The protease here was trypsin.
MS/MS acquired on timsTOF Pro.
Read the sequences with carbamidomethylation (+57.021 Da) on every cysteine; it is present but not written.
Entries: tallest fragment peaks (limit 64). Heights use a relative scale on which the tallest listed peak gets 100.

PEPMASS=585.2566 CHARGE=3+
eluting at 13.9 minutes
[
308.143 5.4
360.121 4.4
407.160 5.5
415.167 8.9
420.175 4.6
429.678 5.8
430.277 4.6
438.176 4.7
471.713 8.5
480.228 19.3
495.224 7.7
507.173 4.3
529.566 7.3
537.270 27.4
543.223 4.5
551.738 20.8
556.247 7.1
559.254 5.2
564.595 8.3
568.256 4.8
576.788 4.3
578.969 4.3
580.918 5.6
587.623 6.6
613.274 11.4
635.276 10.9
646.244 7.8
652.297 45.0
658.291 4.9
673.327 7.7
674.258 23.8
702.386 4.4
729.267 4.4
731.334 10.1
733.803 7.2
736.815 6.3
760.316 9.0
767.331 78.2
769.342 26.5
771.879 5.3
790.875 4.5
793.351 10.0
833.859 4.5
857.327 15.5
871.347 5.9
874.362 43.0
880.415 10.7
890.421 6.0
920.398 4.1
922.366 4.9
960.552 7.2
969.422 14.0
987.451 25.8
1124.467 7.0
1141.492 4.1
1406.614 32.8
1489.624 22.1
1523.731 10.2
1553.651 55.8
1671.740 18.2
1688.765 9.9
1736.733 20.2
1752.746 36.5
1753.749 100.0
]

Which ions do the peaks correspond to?
767.33 → y6
1553.65 → y12
652.30 → y5
874.36 → b7
1406.61 → y11
537.27 → y4
987.45 → b8
551.74 → b9++
857.33 → b7-NH3
969.42 → b8-H2O
613.27 → b5
635.28 → y10++
880.42 → y7
760.32 → b6
556.25 → y13+++
1124.47 → y9-NH3
833.86 → y13++
543.22 → b9-NH3++
507.17 → internal-DDFE
1141.49 → y9

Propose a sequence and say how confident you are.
{"SLM(+15.99)HQM(+15.99)NLDDFENK": "confident"}